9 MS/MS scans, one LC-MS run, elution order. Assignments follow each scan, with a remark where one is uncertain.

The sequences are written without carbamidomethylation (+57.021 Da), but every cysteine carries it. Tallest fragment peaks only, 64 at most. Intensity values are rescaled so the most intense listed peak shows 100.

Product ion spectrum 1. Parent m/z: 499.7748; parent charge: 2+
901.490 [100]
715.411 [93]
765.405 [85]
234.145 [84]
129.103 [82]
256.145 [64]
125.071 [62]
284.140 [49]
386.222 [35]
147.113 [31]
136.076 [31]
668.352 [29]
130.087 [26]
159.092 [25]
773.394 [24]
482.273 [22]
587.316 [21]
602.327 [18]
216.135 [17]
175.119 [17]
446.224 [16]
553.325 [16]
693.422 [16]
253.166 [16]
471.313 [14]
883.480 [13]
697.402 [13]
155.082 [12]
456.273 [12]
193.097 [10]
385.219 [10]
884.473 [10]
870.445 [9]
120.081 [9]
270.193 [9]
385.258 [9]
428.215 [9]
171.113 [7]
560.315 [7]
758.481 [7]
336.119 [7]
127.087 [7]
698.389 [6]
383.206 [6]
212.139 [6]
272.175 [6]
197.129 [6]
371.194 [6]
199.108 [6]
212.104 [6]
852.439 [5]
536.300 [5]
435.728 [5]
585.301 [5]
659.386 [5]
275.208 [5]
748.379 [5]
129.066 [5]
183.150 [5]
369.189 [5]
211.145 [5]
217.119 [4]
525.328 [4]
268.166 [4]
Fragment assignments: {"901.490": "y7", "715.411": "y6", "765.405": "b6", "234.145": "y2", "129.103": "y1-H2O", "256.145": "a2", "284.140": "b2", "147.113": "y1", "130.087": "y1-NH3", "159.092": "immonium W", "482.273": "IRPD internal", "602.327": "y5", "216.135": "y2-H2O", "446.224": "y4", "553.325": "b4", "883.480": "y7-H2O", "697.402": "y6-H2O", "456.273": "WIR internal", "270.193": "IR internal", "428.215": "y4-H2O", "698.389": "y6-NH3", "383.206": "b6 2+", "852.439": "b7", "536.300": "b4-NH3", "585.301": "y5-NH3", "748.379": "b6-NH3", "369.189": "RPD internal", "217.119": "y2-NH3", "525.328": "a4"}
Assignment: PWIRPDSK, 0.99
Bond coverage: 6 of 7; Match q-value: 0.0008

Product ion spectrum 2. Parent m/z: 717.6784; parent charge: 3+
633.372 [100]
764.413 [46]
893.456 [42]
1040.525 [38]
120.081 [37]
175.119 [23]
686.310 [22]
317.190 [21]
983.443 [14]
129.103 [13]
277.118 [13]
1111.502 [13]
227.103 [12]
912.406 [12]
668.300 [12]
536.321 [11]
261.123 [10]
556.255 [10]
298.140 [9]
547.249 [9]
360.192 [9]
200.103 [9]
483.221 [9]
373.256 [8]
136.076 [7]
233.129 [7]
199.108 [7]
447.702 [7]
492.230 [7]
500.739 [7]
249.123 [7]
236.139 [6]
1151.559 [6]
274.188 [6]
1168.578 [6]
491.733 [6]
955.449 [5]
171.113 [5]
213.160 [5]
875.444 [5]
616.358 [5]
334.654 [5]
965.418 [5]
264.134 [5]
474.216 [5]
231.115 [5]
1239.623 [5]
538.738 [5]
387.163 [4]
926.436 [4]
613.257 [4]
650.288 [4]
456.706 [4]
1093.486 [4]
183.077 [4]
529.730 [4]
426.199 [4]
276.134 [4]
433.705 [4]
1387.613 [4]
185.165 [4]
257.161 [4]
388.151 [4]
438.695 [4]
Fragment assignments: {"633.372": "y5", "764.413": "y6", "893.456": "y7", "1040.525": "y8", "120.081": "immonium F", "175.119": "y1", "686.310": "b5", "317.190": "y5 2+", "983.443": "b8", "277.118": "FE internal", "1111.502": "b9", "227.103": "PE internal", "912.406": "b7", "668.300": "b5-H2O", "536.321": "y4", "261.123": "PY internal", "556.255": "b9 2+", "298.140": "PEA internal", "547.249": "b9-H2O 2+", "360.192": "PYV internal", "200.103": "AQ internal", "483.221": "b8-H2O 2+", "373.256": "y3", "136.076": "immonium Y", "233.129": "PY-CO internal", "199.108": "PE-CO internal", "447.702": "b7-H2O 2+", "492.230": "b8 2+", "249.123": "FE-CO internal", "1151.559": "y9-NH3", "274.188": "y2", "1168.578": "y9", "955.449": "a8", "875.444": "y7-H2O", "334.654": "b5-H2O 2+", "1239.623": "y10", "387.163": "DRD internal", "926.436": "y15 2+", "456.706": "b7 2+", "1093.486": "b9-H2O", "426.199": "PEAQ internal", "276.134": "QF internal", "1387.613": "b11", "257.161": "y2-NH3"}
Assignment: (ac)-EKDRDPEAQFEMPYVVR, 0.80 or EK(ac)DRDPEAQFEMPYVVR, 0.10
The fragments leave the site open.

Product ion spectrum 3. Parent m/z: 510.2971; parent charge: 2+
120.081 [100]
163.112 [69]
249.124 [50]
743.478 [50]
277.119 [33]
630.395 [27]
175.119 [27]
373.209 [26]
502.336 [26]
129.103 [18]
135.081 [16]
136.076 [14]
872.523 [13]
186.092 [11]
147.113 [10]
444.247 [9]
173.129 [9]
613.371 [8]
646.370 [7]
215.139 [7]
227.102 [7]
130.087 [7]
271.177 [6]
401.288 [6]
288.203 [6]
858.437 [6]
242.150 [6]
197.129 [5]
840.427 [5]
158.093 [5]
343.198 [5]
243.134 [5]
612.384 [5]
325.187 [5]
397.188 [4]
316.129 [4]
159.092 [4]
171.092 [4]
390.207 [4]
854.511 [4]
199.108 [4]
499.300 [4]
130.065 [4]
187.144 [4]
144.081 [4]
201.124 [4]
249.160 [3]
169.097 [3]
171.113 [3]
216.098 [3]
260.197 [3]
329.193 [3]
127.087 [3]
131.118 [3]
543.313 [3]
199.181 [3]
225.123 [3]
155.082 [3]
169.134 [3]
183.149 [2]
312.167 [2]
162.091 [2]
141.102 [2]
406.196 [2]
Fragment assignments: {"120.081": "immonium F", "249.124": "a2", "743.478": "y6", "277.119": "b2", "630.395": "y5", "175.119": "y1", "502.336": "y4", "872.523": "y7", "613.371": "y5-NH3", "215.139": "TI internal", "271.177": "y2-NH3", "401.288": "y3", "288.203": "y2", "242.150": "LQ internal", "197.129": "TI-H2O internal", "158.093": "y1-NH3", "343.198": "LQT internal", "243.134": "EL internal", "612.384": "y5-H2O", "325.187": "LQT-H2O internal", "390.207": "b3", "854.511": "y7-H2O", "187.144": "TI-CO internal", "225.123": "EL-H2O internal"}
Assignment: FELQTILR, 0.99
Bond coverage: 7 of 7; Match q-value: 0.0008

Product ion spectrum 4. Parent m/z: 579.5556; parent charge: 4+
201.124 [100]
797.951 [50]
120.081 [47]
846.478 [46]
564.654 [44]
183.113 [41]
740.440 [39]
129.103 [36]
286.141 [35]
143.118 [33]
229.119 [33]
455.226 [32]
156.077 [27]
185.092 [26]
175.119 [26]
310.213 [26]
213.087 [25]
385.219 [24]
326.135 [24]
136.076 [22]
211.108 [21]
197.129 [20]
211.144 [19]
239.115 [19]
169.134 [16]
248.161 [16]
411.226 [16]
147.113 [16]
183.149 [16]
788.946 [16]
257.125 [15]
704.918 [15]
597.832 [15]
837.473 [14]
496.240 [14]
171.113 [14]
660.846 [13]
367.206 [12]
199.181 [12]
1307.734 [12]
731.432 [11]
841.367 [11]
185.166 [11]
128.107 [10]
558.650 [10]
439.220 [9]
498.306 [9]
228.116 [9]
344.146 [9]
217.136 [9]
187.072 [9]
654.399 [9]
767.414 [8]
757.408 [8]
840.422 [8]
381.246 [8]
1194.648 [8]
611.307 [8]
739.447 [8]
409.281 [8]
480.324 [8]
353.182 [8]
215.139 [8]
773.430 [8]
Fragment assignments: {"455.226": "y4", "156.077": "y1", "310.213": "b3", "197.129": "b2", "239.115": "y2-H2O", "169.134": "a2", "257.125": "y2", "660.846": "b12 2+", "228.116": "y4 2+", "409.281": "b4", "480.324": "b5"}
Assignment: VPLVAPEDLRDDIIENAPTTH, 0.90
Bond coverage: 8 of 20; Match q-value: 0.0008

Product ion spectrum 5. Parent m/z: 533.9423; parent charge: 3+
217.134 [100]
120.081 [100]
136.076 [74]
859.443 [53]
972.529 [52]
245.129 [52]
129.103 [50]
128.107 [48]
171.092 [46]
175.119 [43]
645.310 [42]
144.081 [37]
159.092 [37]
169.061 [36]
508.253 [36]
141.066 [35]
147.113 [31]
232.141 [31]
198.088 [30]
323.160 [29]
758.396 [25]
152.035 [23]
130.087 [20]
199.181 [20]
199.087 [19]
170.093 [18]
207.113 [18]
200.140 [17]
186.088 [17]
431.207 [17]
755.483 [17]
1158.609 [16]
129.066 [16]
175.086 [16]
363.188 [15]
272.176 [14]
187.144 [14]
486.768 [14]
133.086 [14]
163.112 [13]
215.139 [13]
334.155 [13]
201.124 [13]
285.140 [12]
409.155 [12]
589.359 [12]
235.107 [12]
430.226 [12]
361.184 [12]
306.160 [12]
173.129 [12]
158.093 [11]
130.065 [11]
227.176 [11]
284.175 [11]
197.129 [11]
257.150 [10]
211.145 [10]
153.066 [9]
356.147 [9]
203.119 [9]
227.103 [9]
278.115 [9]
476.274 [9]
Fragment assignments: no ion series assigned
Assignment: not identified

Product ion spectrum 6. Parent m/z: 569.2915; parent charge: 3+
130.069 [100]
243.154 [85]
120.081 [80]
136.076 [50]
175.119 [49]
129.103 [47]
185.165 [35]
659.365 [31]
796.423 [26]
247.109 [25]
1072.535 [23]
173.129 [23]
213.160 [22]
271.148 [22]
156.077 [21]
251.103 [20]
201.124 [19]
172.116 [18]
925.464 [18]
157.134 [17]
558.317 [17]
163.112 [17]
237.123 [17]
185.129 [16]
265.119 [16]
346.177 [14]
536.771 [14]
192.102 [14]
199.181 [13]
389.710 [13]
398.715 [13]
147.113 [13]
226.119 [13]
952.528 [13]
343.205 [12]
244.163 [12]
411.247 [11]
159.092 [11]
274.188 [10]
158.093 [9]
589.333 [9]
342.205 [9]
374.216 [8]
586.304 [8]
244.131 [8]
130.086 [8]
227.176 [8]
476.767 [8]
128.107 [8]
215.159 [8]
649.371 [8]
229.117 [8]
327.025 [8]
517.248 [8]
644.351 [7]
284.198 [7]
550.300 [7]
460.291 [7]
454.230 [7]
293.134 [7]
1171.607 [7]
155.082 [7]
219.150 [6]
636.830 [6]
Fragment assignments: {"243.154": "a2", "120.081": "immonium F", "136.076": "immonium Y", "175.119": "y1", "659.365": "y5", "796.423": "y6", "247.109": "YT-H2O internal", "1072.535": "y8", "173.129": "TV-CO internal", "271.148": "b2", "201.124": "TV internal", "925.464": "y7", "558.317": "y4", "237.123": "YT-CO internal", "265.119": "YT internal", "536.771": "y8 2+", "389.710": "y6-H2O 2+", "398.715": "y6 2+", "411.247": "y3", "274.188": "y2", "158.093": "y1-NH3", "586.304": "y9 2+", "517.248": "b4-H2O", "454.230": "y7-H2O 2+", "1171.607": "y9", "636.830": "y10 2+"}
Assignment: (+26)-IMYTVFEHTFHVR, 0.85
Bond coverage: 11 of 12; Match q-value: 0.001

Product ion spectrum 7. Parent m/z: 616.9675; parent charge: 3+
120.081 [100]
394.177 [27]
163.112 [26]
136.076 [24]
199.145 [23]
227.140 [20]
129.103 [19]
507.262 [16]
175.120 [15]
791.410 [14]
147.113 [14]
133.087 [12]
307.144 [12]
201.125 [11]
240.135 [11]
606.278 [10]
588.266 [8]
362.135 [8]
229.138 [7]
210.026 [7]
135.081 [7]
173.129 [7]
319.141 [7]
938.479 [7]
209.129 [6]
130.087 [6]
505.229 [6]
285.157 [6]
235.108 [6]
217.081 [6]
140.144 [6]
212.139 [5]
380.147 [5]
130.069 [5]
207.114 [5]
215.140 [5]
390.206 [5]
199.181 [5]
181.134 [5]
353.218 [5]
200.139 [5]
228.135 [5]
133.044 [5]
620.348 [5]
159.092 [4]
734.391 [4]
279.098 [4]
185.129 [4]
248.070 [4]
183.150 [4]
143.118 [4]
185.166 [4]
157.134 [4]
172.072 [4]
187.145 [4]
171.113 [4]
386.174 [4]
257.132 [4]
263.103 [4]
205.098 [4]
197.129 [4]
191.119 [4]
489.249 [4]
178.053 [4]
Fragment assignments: {"120.081": "immonium F", "394.177": "y3", "136.076": "immonium Y", "199.145": "a2", "227.140": "b2", "129.103": "y1-H2O", "507.262": "y4", "791.410": "y7", "147.113": "y1", "307.144": "y2", "201.125": "LS internal", "606.278": "b5", "588.266": "b5-H2O", "362.135": "YDT-H2O internal", "173.129": "LS-CO internal", "319.141": "FGN internal", "938.479": "y8", "209.129": "b2-H2O", "130.087": "y1-NH3", "505.229": "b4", "285.157": "GNI internal", "235.108": "FS internal", "217.081": "DT internal", "380.147": "YDT internal", "207.114": "FS-CO internal", "390.206": "b3", "200.139": "NI-CO internal", "228.135": "NI internal", "133.044": "immonium C(cam)", "620.348": "y5", "734.391": "y6", "279.098": "YD internal", "248.070": "SC internal", "172.072": "GN internal", "205.098": "FG internal", "489.249": "y4-H2O"}
Assignment: (ac)-ALYDTFSAFGNILSCK, 0.85
Bond coverage: 12 of 15; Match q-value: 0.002

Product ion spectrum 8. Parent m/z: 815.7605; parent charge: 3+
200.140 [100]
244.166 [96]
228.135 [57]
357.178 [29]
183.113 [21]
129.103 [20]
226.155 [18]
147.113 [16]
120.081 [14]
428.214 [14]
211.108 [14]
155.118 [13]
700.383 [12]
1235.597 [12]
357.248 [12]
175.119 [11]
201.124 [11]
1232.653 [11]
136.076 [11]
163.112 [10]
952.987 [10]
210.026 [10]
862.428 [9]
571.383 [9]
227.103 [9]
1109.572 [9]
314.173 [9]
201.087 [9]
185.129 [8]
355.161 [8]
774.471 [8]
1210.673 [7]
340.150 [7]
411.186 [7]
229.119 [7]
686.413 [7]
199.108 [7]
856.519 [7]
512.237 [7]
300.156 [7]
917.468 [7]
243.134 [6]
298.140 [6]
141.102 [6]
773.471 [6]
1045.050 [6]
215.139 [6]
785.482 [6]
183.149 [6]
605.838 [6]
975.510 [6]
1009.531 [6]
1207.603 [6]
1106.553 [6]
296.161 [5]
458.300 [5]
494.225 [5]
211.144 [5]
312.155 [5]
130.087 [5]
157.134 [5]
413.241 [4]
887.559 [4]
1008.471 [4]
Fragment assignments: no ion series assigned
Assignment: none found

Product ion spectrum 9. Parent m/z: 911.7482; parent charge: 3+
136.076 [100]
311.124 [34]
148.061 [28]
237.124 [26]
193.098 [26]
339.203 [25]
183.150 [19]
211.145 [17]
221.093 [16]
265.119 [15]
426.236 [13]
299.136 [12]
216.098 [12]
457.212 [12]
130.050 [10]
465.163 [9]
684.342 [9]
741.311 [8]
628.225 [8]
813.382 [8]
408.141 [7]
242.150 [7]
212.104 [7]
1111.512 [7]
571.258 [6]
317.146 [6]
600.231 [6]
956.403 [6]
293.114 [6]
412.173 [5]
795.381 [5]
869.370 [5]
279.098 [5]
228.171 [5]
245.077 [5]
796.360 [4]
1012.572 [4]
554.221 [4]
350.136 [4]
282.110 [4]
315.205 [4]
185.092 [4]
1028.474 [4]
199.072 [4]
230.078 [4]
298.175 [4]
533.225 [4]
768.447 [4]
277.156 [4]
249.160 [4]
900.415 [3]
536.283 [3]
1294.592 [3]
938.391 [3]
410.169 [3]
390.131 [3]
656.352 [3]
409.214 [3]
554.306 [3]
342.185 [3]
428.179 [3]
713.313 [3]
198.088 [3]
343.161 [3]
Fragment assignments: {"136.076": "immonium Y", "311.124": "y2", "148.061": "y1", "237.124": "TY-CO internal", "193.098": "a2", "339.203": "PLQ internal", "183.150": "PL-CO internal", "211.145": "PL internal", "221.093": "b2", "265.119": "TY internal", "426.236": "LQSP internal", "299.136": "SQT-H2O internal", "216.098": "QS internal", "457.212": "PLMD internal", "130.050": "y1-H2O", "465.163": "b4", "684.342": "PLMDNL internal", "741.311": "b6", "628.225": "b5", "408.141": "YED internal", "242.150": "LQ internal", "571.258": "PLMDN internal", "317.146": "SQT internal", "600.231": "a5", "956.403": "b8", "293.114": "y2-H2O", "412.173": "y3", "869.370": "b7", "279.098": "DY internal", "245.077": "ED internal", "350.136": "b3", "185.092": "SP internal", "230.078": "DN internal", "298.175": "SPL internal", "277.156": "YL internal", "249.160": "YL-CO internal", "1294.592": "b11", "938.391": "b8-H2O", "390.131": "YED-H2O internal", "342.185": "PLM internal", "713.313": "a6", "198.088": "QS-H2O internal", "343.161": "DNL internal"}
Assignment: GYEDYLQSPLQPLMDNLESQTYE, 0.99
Bond coverage: 11 of 22; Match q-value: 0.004

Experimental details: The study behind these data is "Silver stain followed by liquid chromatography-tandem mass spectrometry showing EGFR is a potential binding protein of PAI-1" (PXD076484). This sample is of Homo sapiens origin. Sample details: strain: Panc-1; material: pancreatic ductal adenocarcinoma cells; treatment: pull-down with bait Flag-PAI-1; extract: anti-Flag immunoprecipitate. The enzyme used for digestion was trypsin. Recorded with HCD fragmentation (instrument: Q Exactive Plus).